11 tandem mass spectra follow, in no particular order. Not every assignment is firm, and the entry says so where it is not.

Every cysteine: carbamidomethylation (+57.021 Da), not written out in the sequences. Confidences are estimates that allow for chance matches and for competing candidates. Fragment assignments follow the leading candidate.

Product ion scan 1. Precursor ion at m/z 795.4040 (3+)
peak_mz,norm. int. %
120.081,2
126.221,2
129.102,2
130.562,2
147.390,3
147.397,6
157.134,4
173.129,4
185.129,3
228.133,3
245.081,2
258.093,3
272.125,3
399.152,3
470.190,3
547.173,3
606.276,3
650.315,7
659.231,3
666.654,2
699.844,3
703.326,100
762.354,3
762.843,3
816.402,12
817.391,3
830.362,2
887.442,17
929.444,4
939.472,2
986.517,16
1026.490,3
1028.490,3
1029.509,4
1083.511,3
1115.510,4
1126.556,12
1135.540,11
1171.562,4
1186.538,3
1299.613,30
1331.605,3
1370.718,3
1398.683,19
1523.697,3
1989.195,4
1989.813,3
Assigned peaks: y6 at 606.276 | y7 at 703.326 | y8 at 816.402 | y9 at 887.442 | y10 at 986.517 | b2 at 185.129 | b9 at 1028.490 | b12 at 1299.613 | b12^2 at 650.315 | b13 at 1398.683 | b13^2 at 699.844 | y1-H2O at 129.102 | a2 at 157.134 | int. VDG at 272.125 | int. PGED at 399.152 | int. PGEDA at 470.190
Putative peptide: LALEDRENSVDGVVAIPGEDASK - 90%
Elemental formula: C100H166N28O39
Share of listed intensity explained: 67%
Stretches of unproven order: L1-A2, L3-S9, V10-G12, G18-K23

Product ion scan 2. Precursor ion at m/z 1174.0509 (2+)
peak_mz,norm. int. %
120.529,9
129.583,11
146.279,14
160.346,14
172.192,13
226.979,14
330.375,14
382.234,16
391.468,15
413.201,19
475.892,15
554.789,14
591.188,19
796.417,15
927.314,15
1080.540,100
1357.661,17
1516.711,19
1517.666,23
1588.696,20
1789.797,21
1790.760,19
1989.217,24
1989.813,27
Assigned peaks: y9 at 1080.540 | y12 at 1516.711 | y15 at 1789.797 | int. PSLD at 413.201
Putative peptide: NSVTGVTTACFEPSLDYCVVK - 60%

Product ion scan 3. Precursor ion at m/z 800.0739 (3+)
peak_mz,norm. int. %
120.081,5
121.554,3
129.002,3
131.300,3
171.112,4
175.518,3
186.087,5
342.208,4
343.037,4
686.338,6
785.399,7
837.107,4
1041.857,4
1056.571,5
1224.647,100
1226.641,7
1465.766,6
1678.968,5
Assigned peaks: y5 at 686.338 | y6 at 785.399 | y9 at 1056.571 | y11 at 1224.647 | y14 at 1465.766 | b2 at 186.087 | int. LG at 171.112
Putative peptide: ANEGDAYVLGALPAGTIVHCIEK - 90%
Elemental formula: C105H168N28O34S
Share of listed intensity explained: 75%
Stretches of unproven order: A1-N2, E3-L9, G10-L12, P13-A14, G15-I17, H19-K23

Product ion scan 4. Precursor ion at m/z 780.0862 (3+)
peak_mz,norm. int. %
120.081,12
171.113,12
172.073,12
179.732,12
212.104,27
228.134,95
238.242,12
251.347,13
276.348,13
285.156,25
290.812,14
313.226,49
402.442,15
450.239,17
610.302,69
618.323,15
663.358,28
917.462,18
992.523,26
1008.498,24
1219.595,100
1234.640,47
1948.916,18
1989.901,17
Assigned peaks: y4 at 450.239 | y6 at 663.358 | b2 at 172.073 | b3 at 285.156 | b9 at 992.523 | b11 at 1234.640
Putative peptide: NGLLTDHQLLEINTINVVGM[+15.9949]K - 90%
Elemental formula: C101H172N28O33S
Share of listed intensity explained: 22%
Stretches of unproven order: N1-G2, L4-L9, L10-E11, I12-I15, N16-V17, V18-K21

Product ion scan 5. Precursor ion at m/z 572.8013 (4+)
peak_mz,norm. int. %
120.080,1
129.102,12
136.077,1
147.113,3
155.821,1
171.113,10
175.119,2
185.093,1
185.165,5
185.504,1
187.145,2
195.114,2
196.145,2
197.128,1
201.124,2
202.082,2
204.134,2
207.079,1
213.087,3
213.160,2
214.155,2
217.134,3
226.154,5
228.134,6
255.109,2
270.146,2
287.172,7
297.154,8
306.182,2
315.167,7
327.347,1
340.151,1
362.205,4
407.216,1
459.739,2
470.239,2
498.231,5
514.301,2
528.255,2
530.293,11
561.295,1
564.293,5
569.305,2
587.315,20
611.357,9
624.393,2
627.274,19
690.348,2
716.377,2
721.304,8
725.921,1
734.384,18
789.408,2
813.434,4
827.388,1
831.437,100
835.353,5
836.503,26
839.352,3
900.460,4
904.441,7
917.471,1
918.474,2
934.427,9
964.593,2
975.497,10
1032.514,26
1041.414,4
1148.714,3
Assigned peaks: y1 at 175.119 | y4 at 514.301 | y5 at 611.357 | y5^2 at 306.182 | y7 at 836.503 | y8 at 964.593 | y10 at 1148.714 | y11^2 at 624.393 | b4 at 498.231 | b5 at 627.274 | b7 at 839.352 | b9 at 1041.414 | b2-NH3 at 255.109 | a4 at 470.239
Putative peptide: DRPEEPDSDVAIKPKPPLER - 99%
Elemental formula: C99H162N28O34
Share of listed intensity explained: 20%
Stretches of unproven order: D1-E4, P6-D7, S8-D9, A11-I12, P14-K15, P17-E19

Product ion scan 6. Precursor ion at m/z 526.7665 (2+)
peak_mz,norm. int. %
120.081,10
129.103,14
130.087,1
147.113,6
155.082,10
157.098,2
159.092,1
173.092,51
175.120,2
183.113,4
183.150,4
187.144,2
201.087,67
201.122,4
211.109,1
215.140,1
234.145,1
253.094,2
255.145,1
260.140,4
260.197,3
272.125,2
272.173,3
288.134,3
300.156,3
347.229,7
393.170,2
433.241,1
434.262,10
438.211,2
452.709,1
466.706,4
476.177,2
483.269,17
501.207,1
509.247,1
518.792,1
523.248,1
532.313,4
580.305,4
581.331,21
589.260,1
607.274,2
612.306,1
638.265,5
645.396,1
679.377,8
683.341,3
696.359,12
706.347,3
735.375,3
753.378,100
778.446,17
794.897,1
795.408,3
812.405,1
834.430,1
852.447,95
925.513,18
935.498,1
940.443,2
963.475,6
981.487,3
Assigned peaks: y1 at 147.113 | y2 at 260.197 | y3 at 347.229 | y4 at 434.262 | y5 at 581.331 | y6 at 696.359 | y7 at 753.378 | y8 at 852.447 | y9 at 981.487 | b2 at 201.087 | b3 at 300.156 | y1-H2O at 129.103 | y1-NH3 at 130.087 | y7-H2O at 735.375 | y8-H2O at 834.430 | y9-H2O at 963.475 | a2 at 173.092 | int. VG at 157.098 | int. SL-H2O at 183.113 | int. SL at 201.122 | int. VGD at 272.125 | imm(F) at 120.081
Putative peptide: AEVGDFSSLK - 99%
Elemental formula: C46H73N11O17
Share of listed intensity explained: 75%
Stretches of unproven order: none

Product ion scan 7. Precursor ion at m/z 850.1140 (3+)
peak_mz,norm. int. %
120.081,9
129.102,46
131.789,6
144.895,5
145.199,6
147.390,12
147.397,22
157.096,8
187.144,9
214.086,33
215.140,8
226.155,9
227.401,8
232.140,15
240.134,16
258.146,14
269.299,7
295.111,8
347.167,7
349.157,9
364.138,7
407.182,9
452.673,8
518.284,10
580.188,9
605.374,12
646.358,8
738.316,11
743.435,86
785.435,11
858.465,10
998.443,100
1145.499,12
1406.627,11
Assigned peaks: y4 at 518.284 | y6 at 743.435 | y7 at 858.465 | b2 at 157.096 | b3 at 258.146 | b3-H2O at 240.134 | a2 at 129.102
Putative peptide: GVTLEQLHAQLADSNLDPKEIEK - 60%

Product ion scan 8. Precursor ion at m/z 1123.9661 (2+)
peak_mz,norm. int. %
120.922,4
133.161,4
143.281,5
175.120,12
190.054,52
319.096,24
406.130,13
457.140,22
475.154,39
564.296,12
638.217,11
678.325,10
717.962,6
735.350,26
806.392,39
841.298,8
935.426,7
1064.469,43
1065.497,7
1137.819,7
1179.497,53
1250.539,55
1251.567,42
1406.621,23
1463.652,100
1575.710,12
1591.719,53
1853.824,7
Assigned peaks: y1 at 175.120 | y4 at 564.296 | y5 at 678.325 | y6 at 735.350 | y7 at 806.392 | y8 at 935.426 | y9 at 1064.469 | y10 at 1179.497 | y11 at 1250.539 | y13 at 1406.621 | y14 at 1463.652 | y15 at 1591.719 | b1 at 190.054 | b2 at 319.096 | b3 at 406.130 | b7 at 841.298 | b4-H2O at 475.154 | b5-H2O at 638.217
Putative peptide: [+42.0106]-M[+15.9949]ESSYQGGVADEEAGNNFQR - 99%
Elemental formula: C91H135N27O38S
Share of listed intensity explained: 83%
Stretches of unproven order: S4-Y5, G8-V9, N17-Q19

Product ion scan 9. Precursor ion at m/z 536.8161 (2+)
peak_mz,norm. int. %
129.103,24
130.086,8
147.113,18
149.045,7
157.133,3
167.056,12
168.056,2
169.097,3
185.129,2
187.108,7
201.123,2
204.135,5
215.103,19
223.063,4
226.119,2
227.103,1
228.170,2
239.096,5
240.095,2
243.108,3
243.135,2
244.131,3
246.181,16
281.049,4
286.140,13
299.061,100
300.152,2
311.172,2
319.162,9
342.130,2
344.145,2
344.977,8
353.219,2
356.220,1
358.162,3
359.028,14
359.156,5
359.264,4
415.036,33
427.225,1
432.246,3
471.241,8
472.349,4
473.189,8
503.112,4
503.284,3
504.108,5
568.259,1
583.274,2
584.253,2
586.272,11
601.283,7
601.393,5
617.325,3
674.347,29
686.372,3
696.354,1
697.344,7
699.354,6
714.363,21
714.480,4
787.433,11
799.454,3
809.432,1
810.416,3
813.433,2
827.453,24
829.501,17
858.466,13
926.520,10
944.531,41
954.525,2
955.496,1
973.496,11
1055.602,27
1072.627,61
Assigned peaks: y1 at 147.113 | y2 at 246.181 | y3 at 359.264 | y4 at 472.349 | y5 at 601.393 | y6 at 714.480 | y7 at 829.501 | y8 at 944.531 | b2 at 244.131 | b3 at 359.156 | b5 at 601.283 | b6 at 714.363 | b7 at 827.453 | b8 at 926.520 | y1-H2O at 129.103 | y1-NH3 at 130.086 | y2-H2O at 228.170 | b2-H2O at 226.119 | b2-NH3 at 227.103 | b3-NH3 at 342.130 | b5-H2O at 583.274 | b5-NH3 at 584.253 | b6-H2O at 696.354 | b6-NH3 at 697.344 | a6 at 686.372 | a7 at 799.454 | precursor at 1072.627 | int. DDI at 344.145 | int. IEL at 356.220 | int. DIE at 358.162 | int. DDIE at 473.189
Putative peptide: KDDIELIVK - 99%
Elemental formula: C48H85N11O16
Share of listed intensity explained: 43%
Stretches of unproven order: none

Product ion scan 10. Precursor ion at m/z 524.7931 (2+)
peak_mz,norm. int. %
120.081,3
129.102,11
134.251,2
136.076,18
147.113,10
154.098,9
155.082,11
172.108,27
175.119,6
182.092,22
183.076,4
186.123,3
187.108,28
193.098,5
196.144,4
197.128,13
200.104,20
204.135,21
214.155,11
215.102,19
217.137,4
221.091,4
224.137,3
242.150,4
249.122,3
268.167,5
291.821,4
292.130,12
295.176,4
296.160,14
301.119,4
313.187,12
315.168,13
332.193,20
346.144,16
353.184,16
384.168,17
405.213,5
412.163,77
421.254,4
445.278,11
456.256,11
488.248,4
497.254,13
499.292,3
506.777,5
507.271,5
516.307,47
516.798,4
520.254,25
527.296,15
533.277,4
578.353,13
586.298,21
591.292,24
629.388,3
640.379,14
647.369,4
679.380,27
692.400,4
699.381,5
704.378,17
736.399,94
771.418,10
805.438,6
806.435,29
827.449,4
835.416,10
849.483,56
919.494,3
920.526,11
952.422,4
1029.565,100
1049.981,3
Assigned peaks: y1 at 147.113 | y2 at 204.135 | y3 at 332.193 | y4 at 445.278 | y6 at 679.380 | y7 at 736.399 | y8 at 849.483 | y9 at 920.526 | b2 at 200.104 | b3 at 313.187 | b5 at 533.277 | y1-H2O at 129.102 | y2-H2O at 186.123 | y2-NH3 at 187.108 | y3-NH3 at 315.168 | y5-NH3 at 499.292 | b2-H2O at 182.092 | b2-NH3 at 183.076 | b3-H2O at 295.176 | b3-NH3 at 296.160 | b4-NH3 at 353.184 | b6-H2O at 586.298 | b7-H2O at 699.381 | b8-H2O at 827.449 | a2 at 172.108 | int. GY-CO at 193.098 | int. LQ-CO at 214.155 | int. GY at 221.091 | int. LQ at 242.150 | int. GYA at 292.130 | int. AIGY at 405.213 | imm(Y) at 136.076
Putative peptide: QAIGYALQGK - 99%
Elemental formula: C47H77N13O14
Share of listed intensity explained: 47%
Stretches of unproven order: none

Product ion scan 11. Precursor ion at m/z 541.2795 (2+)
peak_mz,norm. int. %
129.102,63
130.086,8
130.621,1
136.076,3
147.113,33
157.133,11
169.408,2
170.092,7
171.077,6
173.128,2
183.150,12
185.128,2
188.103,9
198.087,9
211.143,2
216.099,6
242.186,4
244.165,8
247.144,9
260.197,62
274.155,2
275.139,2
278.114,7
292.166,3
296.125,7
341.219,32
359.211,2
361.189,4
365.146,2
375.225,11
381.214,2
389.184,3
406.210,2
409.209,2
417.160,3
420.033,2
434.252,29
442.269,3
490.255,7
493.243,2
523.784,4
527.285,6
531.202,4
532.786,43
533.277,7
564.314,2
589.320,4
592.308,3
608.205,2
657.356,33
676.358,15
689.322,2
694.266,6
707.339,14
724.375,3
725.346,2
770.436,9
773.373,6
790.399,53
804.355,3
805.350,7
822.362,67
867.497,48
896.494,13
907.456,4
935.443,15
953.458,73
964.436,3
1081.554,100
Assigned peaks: y1 at 147.113 | y2 at 260.197 | y3 at 375.225 | y4 at 490.255 | y5 at 589.320 | y6 at 676.358 | y7 at 790.399 | y8 at 953.458 | b2 at 292.166 | b3 at 406.210 | b4 at 493.243 | b5 at 592.308 | b6 at 707.339 | b7 at 822.362 | b8 at 935.443 | y1-H2O at 129.102 | y1-NH3 at 130.086 | y2-H2O at 242.186 | y7-NH3 at 773.373 | b2-H2O at 274.155 | b2-NH3 at 275.139 | b3-NH3 at 389.184 | b6-H2O at 689.322 | b7-H2O at 804.355 | b7-NH3 at 805.350 | a5 at 564.314 | a8 at 907.456 | precursor at 1081.554 | int. YN at 278.114 | int. YNS at 365.146 | int. SVDD at 417.160 | imm(Y) at 136.076
Putative peptide: KYNSVDDLK - 99%
Elemental formula: C47H76N12O17
Share of listed intensity explained: 62%
Stretches of unproven order: none

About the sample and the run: Species in the dataset: Spodoptera frugiperda and Trichoplusia ni. Peptides were generated by digestion with trypsin. Fragment peaks have been charge-reduced to 1+ wherever their charge could be determined.